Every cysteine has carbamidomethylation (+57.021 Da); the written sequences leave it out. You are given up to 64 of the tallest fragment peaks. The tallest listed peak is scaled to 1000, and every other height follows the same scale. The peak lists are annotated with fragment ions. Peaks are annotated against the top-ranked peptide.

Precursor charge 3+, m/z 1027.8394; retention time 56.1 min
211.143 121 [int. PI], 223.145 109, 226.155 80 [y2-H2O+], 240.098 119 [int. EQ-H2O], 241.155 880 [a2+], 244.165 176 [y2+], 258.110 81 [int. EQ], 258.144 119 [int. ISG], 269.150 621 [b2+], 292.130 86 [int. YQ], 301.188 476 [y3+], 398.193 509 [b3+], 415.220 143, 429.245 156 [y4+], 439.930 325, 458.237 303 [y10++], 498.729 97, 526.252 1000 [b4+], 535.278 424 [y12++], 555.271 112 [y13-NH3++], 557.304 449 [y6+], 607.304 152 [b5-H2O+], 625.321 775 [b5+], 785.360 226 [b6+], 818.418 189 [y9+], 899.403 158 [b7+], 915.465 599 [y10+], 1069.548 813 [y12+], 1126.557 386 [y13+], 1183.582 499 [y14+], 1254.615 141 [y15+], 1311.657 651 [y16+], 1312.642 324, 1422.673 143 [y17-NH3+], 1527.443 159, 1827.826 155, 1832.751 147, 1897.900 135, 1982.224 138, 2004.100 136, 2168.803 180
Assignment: [+26.0157]-ELEQVCNPIISGLYQGAGGPGPGGFGAQGPK
Chance of being right: 0.90
Runners-up: -
Theoretical neutral mass: 3080.5026 Da; Mass error: -2.0 ppm; Share of listed intensity explained: 84%; Bond coverage: 17 of 30; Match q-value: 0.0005; Source protein: Heat shock 70 kDa protein 1A (HSPA1A, P0DMV8); Location: 598-628; Precursor neutral mass: 3080.496 Da; Stretches of unproven order: E1-L2, P8-Q15, P20-G21, G23-F25, G26-A27, P30-K31

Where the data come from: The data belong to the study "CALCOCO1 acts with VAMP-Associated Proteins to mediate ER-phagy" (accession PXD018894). Species: Homo sapiens. Conditions of this sample: strain: Flp-In T-REx HEK293; material: cell lysate; genotype: stable expression of EGFP-CALCOCO1; treatment: bait: EGFP-CALCOCO1; extract: GFP immunoprecipitate. Proteins were proteolysed with trypsin. MS2 spectra: HCD, acquired on Q Exactive.